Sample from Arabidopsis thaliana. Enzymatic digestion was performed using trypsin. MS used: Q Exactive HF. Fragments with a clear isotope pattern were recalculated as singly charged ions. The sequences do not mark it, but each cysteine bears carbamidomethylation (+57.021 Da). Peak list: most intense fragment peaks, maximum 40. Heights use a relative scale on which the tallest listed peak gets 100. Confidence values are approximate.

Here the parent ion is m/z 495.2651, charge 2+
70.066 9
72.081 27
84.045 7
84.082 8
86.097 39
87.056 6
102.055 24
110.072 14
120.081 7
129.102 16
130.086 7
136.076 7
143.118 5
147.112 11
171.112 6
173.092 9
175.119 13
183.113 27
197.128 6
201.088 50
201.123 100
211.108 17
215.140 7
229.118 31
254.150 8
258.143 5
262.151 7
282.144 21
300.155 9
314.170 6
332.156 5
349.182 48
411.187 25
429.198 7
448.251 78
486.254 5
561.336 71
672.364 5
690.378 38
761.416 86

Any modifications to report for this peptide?
No, none.

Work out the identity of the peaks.
201.12 -> a(2); 761.42 -> y(7); 448.25 -> y(4); 561.34 -> y(5); 201.09 -> int(AE); 349.18 -> y(3); 86.10 -> L/I immonium; 690.38 -> y(6); 229.12 -> b(2); 72.08 -> V immonium; 411.19 -> b(4)-H2O; 102.06 -> a(1); 282.14 -> b(3)-H2O; 211.11 -> b(2)-H2O; 175.12 -> y(1); 173.09 -> int(AE-CO); 300.16 -> b(3); 262.15 -> y(2); 429.20 -> b(4); 84.05 -> E-H2O immonium; 314.17 -> int(AEI); 171.11 -> int(VA); 672.36 -> y(6)-H2O; 332.16 -> y(3)-NH3; 143.12 -> int(VA-CO)

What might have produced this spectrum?
EVAEIVSSR - near certain

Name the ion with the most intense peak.
m/z 201.123 is assigned as a(2), that is, the first 2 residues (EV), charge 1+, minus CO.